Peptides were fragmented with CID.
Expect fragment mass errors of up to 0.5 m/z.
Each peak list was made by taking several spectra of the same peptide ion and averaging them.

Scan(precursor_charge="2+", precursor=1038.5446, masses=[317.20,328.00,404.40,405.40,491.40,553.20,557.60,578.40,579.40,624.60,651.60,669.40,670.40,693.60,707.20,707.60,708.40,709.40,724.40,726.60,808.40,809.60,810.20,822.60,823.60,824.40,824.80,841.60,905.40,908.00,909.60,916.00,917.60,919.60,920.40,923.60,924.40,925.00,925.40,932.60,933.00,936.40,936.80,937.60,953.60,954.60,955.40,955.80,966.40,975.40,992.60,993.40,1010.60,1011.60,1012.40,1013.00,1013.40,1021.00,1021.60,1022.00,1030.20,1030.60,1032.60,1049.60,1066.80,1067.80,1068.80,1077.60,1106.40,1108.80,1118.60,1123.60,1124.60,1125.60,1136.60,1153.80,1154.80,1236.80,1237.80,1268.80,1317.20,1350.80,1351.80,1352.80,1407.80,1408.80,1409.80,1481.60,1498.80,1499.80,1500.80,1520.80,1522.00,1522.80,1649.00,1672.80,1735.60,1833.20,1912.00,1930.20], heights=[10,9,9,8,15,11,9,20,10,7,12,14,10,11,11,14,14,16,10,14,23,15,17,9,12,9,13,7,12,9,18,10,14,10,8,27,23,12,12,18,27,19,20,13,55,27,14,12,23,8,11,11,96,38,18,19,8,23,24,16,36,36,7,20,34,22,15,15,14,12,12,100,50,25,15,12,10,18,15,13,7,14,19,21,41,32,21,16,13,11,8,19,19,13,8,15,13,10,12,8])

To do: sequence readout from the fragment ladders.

The 2+ precursor at m/z 1038.5446 corresponds to a neutral mass of 2075.075 Da.

The y series goes from the C-terminus, and its starting value is water plus a proton (19.018):
y? 317.20: +298.18 = residues left unassigned
y? 404.40: +87.20 = S
y? 491.40: +87.00 = S
y? 578.40: +87.00 = S
y? 808.40: +230.00 = possibly D + D, or E + T, or M + V
y? 923.60: +115.20 = D
y? 1010.60: +87.00 = S
y? 1123.60: +113.00 = L/I
y? 1236.80: +113.20 = L/I
y? 1350.80: +114.00 = N
y? 1407.80: +57.00 = G
y? 1520.80: +113.00 = L/I
y? 1649.00: +128.20 = K/Q
Gap from the last y ion to MH+: 427.08 = residues left unassigned

The b series is read from the N-terminus and starts from a proton (1.007):
b? 669.40: +668.39 = residues left unassigned
b? 726.60: +57.20 = G
b? 953.60: +227.00 = possibly A + R, or K/Q + V, or L/I + N
b? 1066.80: +113.20 = L/I
b? 1153.80: +87.00 = S
b? 1268.80: +115.00 = D
b? 1498.80: +230.00 = possibly D + D, or E + T, or M + V
b? 1672.80: +174.00 = possibly A + C, or S + S
b? 1930.20: +257.40 = possibly A + W, or E + K/Q, or R + T
Difference between MH+ less water and the last b ion: 127.87 = K/Q

Across the two ladders, b 1930.20 to the complement of y 317.20: 170.31 = possibly A + V, or G + L/I

From these steps alone: (427.08 Da)(K/Q)LGNLLSD(230.00 Da)SSS(170.31 Da)(K/Q). Mass does not tell L from I, so L stands for either.

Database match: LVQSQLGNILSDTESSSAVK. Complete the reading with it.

- LVQS: calculated 427.243, observed 427.08
- TE: calculated 230.090, observed 230.00
- AV: calculated 170.106, observed 170.31
The peptide's calculated mass is 2075.075 Da.

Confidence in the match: confident, 99%
Fragment ions:
- y3, 317.20
- y4, 404.40
- y5, 491.40
- y6, 578.40
- y8, 808.40
- y9, 923.60
- y10, 1010.60
- y11, 1123.60
- y12, 1236.80
- y13, 1350.80
- y14, 1407.80
- y15, 1520.80
- y16, 1649.00
- y18^2+, 932.60
- b6, 669.40
- b7, 726.60
- b9, 953.60
- b10, 1066.80
- b11, 1153.80
- b12, 1268.80
- b14, 1498.80
- b16, 1672.80
- b19, 1930.20
- b7-NH3, 709.40
- b8-H2O, 822.60
- b8-NH3, 823.60
- b10-NH3, 1049.60
- b13-H2O, 1351.80
- b13-NH3, 1352.80
- b19-H2O, 1912.00
- y6 isotope, 579.40
- y8 isotope, 809.60
- b9 isotope, 954.60
- y10 isotope, 1011.60
- b10 isotope, 1067.80
- y11 isotope, 1124.60
- b11 isotope, 1154.80
- y12 isotope, 1237.80
- y14 isotope, 1408.80
- b14 isotope, 1499.80
- y15 isotope, 1522.00